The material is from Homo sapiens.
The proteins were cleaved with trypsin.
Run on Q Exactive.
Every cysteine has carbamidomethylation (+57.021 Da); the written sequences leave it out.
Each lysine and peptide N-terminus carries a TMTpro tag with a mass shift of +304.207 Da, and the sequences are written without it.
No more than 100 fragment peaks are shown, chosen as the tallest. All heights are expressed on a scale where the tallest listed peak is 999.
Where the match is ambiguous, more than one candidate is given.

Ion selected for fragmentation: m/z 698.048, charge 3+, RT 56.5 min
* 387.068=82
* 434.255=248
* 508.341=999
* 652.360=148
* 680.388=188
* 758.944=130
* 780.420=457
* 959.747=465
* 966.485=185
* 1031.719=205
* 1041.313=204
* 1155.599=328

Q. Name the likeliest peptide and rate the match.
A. EAFQLFDRTGDGK
Match confidence: almost certain, 99%
Other candidates: none close

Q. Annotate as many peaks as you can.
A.
434.255	b1
508.341	y2
652.360	b3
680.388	y4
780.420	b4
1155.599	b7

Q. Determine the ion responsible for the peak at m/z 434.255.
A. At m/z 434.255 the ion is b1, which denotes the first residue (E), charge 1+.